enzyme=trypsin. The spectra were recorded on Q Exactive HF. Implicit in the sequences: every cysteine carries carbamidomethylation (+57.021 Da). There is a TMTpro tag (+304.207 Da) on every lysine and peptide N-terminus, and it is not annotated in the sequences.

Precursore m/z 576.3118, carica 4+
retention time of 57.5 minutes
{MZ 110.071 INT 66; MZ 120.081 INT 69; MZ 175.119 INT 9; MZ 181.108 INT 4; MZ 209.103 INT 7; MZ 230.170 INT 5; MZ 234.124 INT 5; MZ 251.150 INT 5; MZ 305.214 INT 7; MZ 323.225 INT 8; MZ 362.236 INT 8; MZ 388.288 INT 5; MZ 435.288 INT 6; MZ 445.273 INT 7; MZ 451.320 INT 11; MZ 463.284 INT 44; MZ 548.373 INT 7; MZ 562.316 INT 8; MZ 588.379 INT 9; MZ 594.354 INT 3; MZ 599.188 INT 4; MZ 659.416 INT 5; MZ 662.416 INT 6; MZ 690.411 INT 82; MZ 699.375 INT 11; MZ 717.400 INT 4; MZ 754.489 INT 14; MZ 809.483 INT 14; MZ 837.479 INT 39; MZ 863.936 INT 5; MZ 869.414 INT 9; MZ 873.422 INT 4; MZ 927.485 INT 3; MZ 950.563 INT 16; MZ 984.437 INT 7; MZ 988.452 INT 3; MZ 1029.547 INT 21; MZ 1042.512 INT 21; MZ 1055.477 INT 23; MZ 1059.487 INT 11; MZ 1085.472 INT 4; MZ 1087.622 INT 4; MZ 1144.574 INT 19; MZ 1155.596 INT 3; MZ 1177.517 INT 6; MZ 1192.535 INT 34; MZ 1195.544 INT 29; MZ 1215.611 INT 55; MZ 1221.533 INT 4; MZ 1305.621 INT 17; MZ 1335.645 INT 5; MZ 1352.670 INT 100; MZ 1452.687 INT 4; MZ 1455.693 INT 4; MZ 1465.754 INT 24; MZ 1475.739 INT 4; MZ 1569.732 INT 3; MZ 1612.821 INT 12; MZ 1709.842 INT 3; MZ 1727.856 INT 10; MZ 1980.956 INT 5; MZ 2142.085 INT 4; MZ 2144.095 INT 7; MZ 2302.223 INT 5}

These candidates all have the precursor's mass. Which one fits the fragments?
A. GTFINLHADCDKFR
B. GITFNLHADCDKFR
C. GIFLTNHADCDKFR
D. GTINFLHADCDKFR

D (GTINFLHADCDKFR).

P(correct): 0.99
Assigned peaks: 110.071 is H immonium | 120.081 is F immonium | 175.119 is y1 | 181.108 is internal-HA-CO | 209.103 is internal-HA | 251.150 is internal-LH | 305.214 is tag ion | 362.236 is b1 | 435.288 is a2 | 445.273 is b2-H2O | 463.284 is b2 | 548.373 is a3 | 662.416 is a4 | 690.411 is b4 | 754.489 is y3 | 809.483 is a5 | 837.479 is b5 | 863.936 is y11²⁺ | 950.563 is b6 | 1029.547 is y5 | 1087.622 is b7 | 1144.574 is y6 | 1215.611 is y7 | 1335.645 is y8-NH3 | 1352.670 is y8 | 1465.754 is y9 | 1612.821 is y10 | 1709.842 is y11-NH3 | 2302.223 is precursor